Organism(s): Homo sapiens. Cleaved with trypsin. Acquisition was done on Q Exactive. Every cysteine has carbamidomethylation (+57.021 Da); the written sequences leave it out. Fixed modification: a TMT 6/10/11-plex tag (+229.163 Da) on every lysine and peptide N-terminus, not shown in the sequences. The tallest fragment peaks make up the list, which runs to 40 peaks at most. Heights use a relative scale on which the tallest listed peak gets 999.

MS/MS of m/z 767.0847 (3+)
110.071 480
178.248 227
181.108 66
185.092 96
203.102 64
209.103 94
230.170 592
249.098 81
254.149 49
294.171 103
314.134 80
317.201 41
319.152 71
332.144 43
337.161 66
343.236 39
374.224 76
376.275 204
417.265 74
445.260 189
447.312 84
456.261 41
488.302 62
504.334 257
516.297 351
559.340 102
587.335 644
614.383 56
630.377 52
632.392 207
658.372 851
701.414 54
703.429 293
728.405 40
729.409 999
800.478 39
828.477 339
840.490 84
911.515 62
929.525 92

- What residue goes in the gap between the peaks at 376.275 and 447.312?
  Between the peaks lies a gap of 71.037, matching alanine (A), for which the residue mass is 71.037.

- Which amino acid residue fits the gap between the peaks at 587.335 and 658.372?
  gap=71.037; residue=alanine (A); residue mass=71.037

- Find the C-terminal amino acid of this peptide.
  The residue is lysine (K).

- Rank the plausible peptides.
  #1 SGAAAAAVTTETAQHAQGAK | 99%

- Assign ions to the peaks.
  y1 376.275
y2 447.312
y3 504.334
y4 632.392
y5 703.429
y6 840.490
b1 317.201
b2 374.224
b3 445.260
b4 516.297
b5 587.335
b6 658.372
b7 729.409
b8 828.477
b9 929.525
y4-H2O 614.383
b9-H2O 911.515
a3 417.265
a4 488.302
a5 559.340
a6 630.377
a7 701.414
a8 800.478
internal HA-CO 181.108
internal TT-H2O 185.092
internal TT 203.102
internal HA 209.103
internal TTE-H2O 314.134
internal TTE 332.144
internal AQH 337.161
H immonium 110.071
whole tag 230.170

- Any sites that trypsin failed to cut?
  Missed cleavages: none.

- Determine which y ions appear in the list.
  y1, y2, y3, y4, y5 and y6.

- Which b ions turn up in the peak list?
  b1, b2, b3, b4, b5, b6, b7, b8 and b9.